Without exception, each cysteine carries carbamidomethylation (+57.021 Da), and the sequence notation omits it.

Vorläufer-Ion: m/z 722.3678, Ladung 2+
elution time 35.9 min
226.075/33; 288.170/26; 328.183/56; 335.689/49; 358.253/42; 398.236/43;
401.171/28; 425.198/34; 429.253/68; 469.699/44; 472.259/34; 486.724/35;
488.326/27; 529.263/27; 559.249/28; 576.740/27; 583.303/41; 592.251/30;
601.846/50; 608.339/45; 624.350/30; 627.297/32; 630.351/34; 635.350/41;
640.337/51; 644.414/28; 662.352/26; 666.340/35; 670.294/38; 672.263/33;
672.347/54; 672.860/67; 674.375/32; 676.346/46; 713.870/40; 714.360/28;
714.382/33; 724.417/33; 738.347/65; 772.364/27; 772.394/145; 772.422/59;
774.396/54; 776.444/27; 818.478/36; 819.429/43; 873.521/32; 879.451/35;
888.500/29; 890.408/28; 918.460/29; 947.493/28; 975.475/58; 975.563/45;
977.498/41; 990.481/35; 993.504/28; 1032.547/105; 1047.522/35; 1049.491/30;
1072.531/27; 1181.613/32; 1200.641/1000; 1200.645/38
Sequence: NEPAFLPHIYDK
Confidence in the match: 0.90
Modified residues: none
Elemental formula: C68H98N16O19
Mass error: +1.1 ppm
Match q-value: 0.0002
Protein's organism: Caulobacter vibrioides
Fragment annotation:
425.20 → y3
559.25 → b5
772.39 → y6
1032.55 → y8
1200.64 → y10

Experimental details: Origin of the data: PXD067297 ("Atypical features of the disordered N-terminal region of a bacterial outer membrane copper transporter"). The sample derives from Caulobacter vibrioides NA1000. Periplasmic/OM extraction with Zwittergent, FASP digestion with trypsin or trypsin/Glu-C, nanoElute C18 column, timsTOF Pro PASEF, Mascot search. Experimental condition: strain: NA1000; medium: PYE. Proteins were cut into peptides with trypsin. The measurements were made on timsTOF Pro.